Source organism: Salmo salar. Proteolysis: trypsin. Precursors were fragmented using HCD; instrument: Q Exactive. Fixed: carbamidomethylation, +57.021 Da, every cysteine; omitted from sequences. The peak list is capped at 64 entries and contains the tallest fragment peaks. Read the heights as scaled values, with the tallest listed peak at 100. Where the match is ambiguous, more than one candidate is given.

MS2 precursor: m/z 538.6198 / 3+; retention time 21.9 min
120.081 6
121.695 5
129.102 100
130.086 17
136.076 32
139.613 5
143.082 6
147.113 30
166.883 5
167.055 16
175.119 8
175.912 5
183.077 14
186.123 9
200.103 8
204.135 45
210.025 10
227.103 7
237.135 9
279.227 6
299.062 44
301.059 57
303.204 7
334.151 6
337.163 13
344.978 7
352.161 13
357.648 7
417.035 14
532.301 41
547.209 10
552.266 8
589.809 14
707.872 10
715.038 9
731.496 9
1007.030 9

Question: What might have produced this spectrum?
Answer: AQHVDLRATMSTVGK (99%)

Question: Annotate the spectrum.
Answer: 129.102 [y1-H2O]; 130.086 [y1-NH3]; 147.113 [y1]; 183.077 [b2-NH3]; 186.123 [y2-H2O]; 200.103 [b2]; 204.135 [y2]; 303.204 [y3]; 337.163 [b3]; 352.161 [int(HVD)]; 532.301 [y10^2]; 589.809 [y11^2]; 707.872 [y13^2]

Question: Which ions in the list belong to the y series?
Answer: y1, y2, y3, y10, y11 and y13.

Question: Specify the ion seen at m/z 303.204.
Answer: Identity of m/z 303.204: y3 - the last 3 residues (VGK), charge 1+.

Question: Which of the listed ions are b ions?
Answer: b2 and b3.

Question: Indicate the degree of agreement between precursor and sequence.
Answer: The calculated m/z is 538.6191, so the error is +1.3 ppm.